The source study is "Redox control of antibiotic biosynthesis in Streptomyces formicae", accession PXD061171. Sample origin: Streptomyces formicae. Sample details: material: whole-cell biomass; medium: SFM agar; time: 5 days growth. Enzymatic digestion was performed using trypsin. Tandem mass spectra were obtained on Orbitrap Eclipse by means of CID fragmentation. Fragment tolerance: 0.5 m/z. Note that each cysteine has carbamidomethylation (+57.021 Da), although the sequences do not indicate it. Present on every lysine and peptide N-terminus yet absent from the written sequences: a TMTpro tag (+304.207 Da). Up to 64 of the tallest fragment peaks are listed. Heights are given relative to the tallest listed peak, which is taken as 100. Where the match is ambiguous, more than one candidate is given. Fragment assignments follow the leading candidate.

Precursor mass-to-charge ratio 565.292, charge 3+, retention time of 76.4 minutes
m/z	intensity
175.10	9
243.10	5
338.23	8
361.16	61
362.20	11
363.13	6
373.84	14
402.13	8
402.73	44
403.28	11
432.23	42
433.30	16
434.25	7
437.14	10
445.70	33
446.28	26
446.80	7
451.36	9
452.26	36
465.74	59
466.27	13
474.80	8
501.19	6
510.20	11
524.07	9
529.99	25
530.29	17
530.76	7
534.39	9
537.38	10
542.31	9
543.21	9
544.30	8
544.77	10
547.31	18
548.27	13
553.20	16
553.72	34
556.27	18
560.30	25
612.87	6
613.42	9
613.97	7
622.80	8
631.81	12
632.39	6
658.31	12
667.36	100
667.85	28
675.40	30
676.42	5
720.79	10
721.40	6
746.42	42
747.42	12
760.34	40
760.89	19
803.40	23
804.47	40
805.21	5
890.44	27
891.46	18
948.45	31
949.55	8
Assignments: 175.10 is y1 +R; 361.16 is y2 +W; 432.23 is y3 +A; 560.30 is y4 +Q; 746.42 is y5 +W; 373.84 is y5^2+; 803.40 is y6 +G; 402.13 is y6^2+; 890.44 is y7 +S; 445.70 is y7^2+; 510.20 is y8^2+ +E; 675.40 is b4; 338.23 is b4^2+; 804.47 is b5 +E; 948.45 is b7 +SG; 474.80 is b7^2+; 760.34 is b11^2+; 542.31 is y4-H2O; 501.19 is y8-H2O^2+; 465.74 is b7-H2O^2+; 534.39 is a3; 676.42 is b4 isotope; 747.42 is y5 isotope; 949.55 is b7 isotope
Peptide candidates: {"GAELESGWQAWR": "firm"}
PTMs: only the fixed ones; Calculated mass: 1692.8545 Da; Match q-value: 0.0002; From protein: AAA+ ATPase domain-containing protein (KY5_5107c, A0A291QFB1); Taxon: Streptomyces formicae; Residues the ladder does not order: G1-L4